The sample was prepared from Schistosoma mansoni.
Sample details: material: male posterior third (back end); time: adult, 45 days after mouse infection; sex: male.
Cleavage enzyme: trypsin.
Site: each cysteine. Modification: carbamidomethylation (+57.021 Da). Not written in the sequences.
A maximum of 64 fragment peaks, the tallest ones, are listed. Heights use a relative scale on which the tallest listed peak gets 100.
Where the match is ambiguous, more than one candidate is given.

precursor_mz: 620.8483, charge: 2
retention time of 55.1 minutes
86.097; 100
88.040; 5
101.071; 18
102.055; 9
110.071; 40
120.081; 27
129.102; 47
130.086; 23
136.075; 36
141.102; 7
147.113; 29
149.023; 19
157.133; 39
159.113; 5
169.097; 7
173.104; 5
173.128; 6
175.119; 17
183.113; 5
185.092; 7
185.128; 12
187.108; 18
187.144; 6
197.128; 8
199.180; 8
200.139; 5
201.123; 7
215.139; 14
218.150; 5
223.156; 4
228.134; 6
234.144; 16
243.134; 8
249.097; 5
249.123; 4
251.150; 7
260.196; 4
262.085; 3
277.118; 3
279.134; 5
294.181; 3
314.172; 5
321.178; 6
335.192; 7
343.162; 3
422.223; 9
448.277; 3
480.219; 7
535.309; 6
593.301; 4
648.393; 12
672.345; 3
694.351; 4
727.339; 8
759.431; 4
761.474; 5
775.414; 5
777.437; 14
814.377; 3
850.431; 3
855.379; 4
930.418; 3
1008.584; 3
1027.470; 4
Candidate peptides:
  DVQHLTVLTSK (prob. 0.99)
Modified residues: none
Chemical formula: C54H93N15O18
Calculated mass: 1239.6823 Da
Precursor error: -0.2 ppm
Explained intensity: 48%
Precursor neutral mass: 1239.682 Da
Assignments: 86.097 immonium L/I, 88.040 a1, 101.071 immonium Q, 110.071 immonium H, 129.102 y1-H2O, 130.086 y1-NH3, 147.113 y1, 187.108 a2, 234.144 y2, 335.192 y3, 343.162 b3, 448.277 y4, 480.219 b4, 593.301 b5, 648.393 y6, 694.351 b6, 761.474 y7, 775.414 b7-H2O, 1008.584 y9-H2O